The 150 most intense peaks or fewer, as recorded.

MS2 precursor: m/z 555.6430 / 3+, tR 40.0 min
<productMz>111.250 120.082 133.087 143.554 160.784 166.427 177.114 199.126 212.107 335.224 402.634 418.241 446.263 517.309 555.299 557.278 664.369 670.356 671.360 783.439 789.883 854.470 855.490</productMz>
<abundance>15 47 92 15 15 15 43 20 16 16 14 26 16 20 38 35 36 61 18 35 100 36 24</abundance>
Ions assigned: 446.263 (y4); 664.369 (y6); 670.356 (b6); 783.439 (b7); 854.470 (b8); 120.082 (imm F); 671.360 (b6 isotope)
ID: ARAEELLAFFALEGK (0.90)
Mods: none
Elemental formula: C77H121N19O22
Theoretical neutral mass: 1663.8934 Da
Error: +8.3 ppm
Explained intensity: 33%
Cleavages seen: 5 of 14
From protein: ABC transporter (C3Y92_01235, A0A4P6HGR3)
Neutral mass: 1663.907 Da

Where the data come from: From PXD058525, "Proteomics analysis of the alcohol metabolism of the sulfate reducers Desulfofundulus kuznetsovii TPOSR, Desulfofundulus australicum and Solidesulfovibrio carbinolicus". Sample conditions: material: cells; genotype: wild type; treatment: electron donor: ethanol; dose: 20 mM; medium: sulfate basal medium with cobalt and vitamin B12; time: mid-exponential phase. Digestion protease: trypsin. Acquisition: HCD on Orbitrap Exploris 480.